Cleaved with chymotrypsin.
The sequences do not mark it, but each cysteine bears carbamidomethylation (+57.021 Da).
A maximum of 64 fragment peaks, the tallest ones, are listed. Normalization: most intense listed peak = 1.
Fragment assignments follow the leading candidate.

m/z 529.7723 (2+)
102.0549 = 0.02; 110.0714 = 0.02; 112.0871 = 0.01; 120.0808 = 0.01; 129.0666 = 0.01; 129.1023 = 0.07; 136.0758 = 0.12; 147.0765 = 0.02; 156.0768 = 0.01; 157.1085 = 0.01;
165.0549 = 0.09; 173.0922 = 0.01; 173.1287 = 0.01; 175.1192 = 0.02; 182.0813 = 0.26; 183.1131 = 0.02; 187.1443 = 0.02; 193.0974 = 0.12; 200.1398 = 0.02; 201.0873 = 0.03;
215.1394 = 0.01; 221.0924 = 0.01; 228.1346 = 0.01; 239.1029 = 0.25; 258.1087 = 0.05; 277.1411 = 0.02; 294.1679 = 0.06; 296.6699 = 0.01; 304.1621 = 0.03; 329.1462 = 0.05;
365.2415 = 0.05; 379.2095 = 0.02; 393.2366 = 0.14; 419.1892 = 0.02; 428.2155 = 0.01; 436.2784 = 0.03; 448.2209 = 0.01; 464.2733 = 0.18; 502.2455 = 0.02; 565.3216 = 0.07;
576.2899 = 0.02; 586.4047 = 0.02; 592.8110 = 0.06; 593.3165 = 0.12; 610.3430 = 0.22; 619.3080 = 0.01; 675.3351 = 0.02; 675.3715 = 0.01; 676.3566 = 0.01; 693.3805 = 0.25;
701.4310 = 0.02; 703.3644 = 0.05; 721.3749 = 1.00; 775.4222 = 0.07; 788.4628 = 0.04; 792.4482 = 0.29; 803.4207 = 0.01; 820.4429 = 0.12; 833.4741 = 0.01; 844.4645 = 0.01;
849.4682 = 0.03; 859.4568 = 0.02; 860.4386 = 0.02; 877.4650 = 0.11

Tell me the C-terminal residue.
Y = tyrosine.

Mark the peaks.
182.0813 [y1 +Y]; 239.1029 [y2 +G]; 294.1679 [b2 +RH]; 393.2366 [b3 +V]; 464.2733 [b4 +A]; 593.3165 [b5 +E]; 721.3749 [b6 +Q]; 820.4429 [b7 +V]; 877.4650 [b8 +G]; 221.0924 [y2-H2O]; 448.2209 [y4-H2O]; 277.1411 [b2-NH3]; 576.2899 [b5-NH3]; 703.3644 [b6-H2O]; 803.4207 [b7-NH3]; 859.4568 [b8-H2O]; 860.4386 [b8-NH3]; 365.2415 [a3]; 436.2784 [a4]; 565.3216 [a5]; 693.3805 [a6]; 792.4482 [a7]; 849.4682 [a8]; 173.0922 [internal-AE-CO]; 200.1398 [internal-QV-CO]; 201.0873 [internal-AE]; 228.1346 [internal-QV]; 258.1087 [internal-EQ]; 329.1462 [internal-AEQ]; 428.2155 [internal-VAEQ]; 102.0549 [imm(E)]; 110.0714 [imm(H)]; 112.0871 [imm(R-NH3)]; 136.0758 [imm(Y)]

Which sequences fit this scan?
RHVAEQVGY - near certain, 99%

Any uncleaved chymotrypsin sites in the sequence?
Missed cleavages: none.

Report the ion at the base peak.
At m/z 721.3749: b6, corresponding to the first 6 residues (RHVAEQ), charge 1+.

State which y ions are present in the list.
y1 and y2.